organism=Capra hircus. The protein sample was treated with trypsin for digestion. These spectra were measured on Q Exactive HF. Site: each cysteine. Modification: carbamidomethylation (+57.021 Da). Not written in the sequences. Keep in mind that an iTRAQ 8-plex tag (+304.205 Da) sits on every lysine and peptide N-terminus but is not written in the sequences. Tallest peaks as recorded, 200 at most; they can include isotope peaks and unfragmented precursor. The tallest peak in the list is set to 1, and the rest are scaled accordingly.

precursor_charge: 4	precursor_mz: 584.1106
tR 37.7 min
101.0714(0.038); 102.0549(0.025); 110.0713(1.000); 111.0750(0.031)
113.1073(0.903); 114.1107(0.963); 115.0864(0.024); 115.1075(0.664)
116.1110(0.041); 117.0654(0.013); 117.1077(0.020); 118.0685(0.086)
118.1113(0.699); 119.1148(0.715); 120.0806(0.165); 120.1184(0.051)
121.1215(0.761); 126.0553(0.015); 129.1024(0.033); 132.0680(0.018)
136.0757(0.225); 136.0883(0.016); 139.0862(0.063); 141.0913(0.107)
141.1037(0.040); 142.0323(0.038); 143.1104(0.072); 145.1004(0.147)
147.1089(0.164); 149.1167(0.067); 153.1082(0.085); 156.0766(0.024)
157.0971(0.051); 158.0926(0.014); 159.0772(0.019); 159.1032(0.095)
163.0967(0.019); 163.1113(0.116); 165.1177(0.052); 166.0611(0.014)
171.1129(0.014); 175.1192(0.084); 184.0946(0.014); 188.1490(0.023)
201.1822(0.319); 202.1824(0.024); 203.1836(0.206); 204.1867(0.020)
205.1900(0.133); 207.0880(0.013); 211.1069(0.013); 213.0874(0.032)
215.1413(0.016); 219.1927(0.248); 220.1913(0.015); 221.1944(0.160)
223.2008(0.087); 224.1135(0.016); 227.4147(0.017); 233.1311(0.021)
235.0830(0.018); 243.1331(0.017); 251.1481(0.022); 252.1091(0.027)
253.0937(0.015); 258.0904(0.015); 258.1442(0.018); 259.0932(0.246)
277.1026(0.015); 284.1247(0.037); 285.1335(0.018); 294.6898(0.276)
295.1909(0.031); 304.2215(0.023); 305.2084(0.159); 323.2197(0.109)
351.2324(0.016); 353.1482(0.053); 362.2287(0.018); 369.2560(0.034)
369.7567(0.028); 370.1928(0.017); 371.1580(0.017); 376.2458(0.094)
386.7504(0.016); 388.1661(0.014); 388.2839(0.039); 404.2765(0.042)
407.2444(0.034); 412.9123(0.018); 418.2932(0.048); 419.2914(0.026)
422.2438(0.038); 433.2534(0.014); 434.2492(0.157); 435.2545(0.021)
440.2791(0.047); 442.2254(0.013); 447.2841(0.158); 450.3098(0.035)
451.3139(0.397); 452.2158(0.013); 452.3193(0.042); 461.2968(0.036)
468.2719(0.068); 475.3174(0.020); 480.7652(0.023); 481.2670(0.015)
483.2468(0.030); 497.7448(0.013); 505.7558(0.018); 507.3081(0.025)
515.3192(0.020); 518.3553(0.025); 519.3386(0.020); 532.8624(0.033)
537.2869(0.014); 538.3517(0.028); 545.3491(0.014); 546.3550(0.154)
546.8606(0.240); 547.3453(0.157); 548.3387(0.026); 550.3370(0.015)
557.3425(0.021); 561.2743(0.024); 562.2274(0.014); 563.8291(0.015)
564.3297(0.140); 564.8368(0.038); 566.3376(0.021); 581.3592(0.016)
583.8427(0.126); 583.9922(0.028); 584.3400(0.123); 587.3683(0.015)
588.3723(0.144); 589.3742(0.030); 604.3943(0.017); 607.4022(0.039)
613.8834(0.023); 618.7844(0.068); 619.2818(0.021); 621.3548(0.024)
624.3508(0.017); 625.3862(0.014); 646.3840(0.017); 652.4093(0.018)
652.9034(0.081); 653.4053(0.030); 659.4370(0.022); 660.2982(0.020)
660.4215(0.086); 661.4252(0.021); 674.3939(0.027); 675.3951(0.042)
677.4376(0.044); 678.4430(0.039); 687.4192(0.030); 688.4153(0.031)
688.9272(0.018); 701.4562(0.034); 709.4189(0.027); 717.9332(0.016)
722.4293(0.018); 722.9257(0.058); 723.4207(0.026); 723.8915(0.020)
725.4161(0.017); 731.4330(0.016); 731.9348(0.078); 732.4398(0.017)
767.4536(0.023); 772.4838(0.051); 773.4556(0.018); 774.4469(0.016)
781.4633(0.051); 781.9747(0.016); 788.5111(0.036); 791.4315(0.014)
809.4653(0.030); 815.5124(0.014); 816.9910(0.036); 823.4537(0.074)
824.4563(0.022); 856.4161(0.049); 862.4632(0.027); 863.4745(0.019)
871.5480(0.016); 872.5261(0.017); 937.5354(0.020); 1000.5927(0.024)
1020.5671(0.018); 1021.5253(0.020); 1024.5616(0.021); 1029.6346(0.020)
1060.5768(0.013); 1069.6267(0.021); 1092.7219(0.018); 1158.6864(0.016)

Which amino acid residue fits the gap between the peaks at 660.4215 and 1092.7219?
It works out to 432.3004, which fits lysine (K) with an iTRAQ 8-plex tag (residue mass 432.3003).

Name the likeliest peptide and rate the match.
#1 ELLKPN(deam)ASVALHK (confidence 95%)

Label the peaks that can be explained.
102.05 imm(E), 110.07 imm(H), 111.08 imm(H) 13C, 113.11 tag reporter, 114.11 tag reporter, 115.11 tag reporter, 116.11 tag reporter, 117.11 tag reporter, 118.11 tag reporter, 119.11 tag reporter, 120.12 tag reporter, 121.12 tag reporter, 258.14 int ASV, 294.69 y2++, 295.19 y2++ 13C, 305.21 tag ion, 351.23 y3++, 386.75 y4++, 434.25 b1, 435.25 b1 13C, 451.31 y1, 452.32 y1 13C, 515.32 y7++, 519.34 a2, 538.35 b4-NH3++, 546.86 b4++, 547.35 b2, 563.83 y8-H2O++, 564.33 y8-NH3++, 564.84 y8-NH3++ 13C, 588.37 y2, 589.37 y2 13C, 621.35 y9++, 652.90 b6++, 653.41 b6++ 13C, 660.42 b3, 661.43 b3 13C, 688.42 b7++, 701.46 y3, 722.93 b8-H2O++, 723.42 b8-H2O++ 13C, 731.93 b8++, 732.44 b8++ 13C, 772.48 y4, 781.46 b9++, 816.99 b10++, 871.55 y5, 1029.63 y7, 1092.72 b4

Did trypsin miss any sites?
There are none.

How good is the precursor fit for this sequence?
The mass error is -4.9 ppm, as the calculated m/z is 584.1134.

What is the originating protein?
26S proteasome regulatory subunit 6B (PSMC4, A0A452EVH8), residues 122 to 134 (other genes whose proteins hold it: 1).

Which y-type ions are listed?
y1, y2, y3, y4, y5, y7 and y9.